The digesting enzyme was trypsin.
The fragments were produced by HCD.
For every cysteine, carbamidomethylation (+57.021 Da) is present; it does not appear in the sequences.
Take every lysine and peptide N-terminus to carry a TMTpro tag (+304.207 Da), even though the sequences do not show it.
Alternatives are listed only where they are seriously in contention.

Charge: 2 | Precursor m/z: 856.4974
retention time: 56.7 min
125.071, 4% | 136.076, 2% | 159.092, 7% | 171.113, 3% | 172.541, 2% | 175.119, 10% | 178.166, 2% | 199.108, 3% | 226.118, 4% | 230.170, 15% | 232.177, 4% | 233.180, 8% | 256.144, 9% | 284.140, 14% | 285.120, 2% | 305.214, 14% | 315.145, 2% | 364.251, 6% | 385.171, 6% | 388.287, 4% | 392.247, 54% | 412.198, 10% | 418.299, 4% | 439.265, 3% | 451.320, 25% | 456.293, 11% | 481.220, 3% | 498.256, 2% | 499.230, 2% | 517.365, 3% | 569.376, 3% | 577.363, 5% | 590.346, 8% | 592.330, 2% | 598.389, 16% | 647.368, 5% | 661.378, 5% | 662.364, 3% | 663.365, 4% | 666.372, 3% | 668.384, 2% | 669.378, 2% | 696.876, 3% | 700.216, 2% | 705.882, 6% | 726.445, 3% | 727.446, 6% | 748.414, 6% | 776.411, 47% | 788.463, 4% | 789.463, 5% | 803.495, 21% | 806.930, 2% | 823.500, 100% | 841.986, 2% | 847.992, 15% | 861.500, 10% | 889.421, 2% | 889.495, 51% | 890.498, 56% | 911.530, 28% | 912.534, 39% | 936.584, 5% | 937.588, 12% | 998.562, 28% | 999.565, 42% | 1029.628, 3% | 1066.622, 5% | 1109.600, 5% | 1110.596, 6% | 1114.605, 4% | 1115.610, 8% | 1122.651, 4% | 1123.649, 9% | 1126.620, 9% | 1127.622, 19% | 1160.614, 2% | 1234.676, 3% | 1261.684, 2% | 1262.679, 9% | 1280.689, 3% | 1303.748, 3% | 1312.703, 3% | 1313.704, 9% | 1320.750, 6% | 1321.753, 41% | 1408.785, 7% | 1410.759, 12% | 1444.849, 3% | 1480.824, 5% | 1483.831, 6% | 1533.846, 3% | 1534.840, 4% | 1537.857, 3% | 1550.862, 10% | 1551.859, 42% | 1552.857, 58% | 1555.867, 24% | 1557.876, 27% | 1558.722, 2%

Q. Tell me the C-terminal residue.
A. Residue: lysine (K).

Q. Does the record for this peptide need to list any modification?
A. No, none to report.

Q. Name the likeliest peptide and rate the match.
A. SPTGEIPQFK (prob. 0.99)

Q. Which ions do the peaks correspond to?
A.
mz,ion
451.320,y1
598.389,y2
726.445,y3
823.500,y4
936.584,y5
1122.651,y7
1320.750,y9
392.247,b1
590.346,b3
647.368,b4
776.411,b5
889.495,b6
1114.605,b8
1261.684,b9
364.251,a1
748.414,a5
861.500,a6
847.992,prec-NH3^2
385.171,internal PTGE
498.256,internal PTGEI
305.214,cleaved tag
890.498,b6 isotope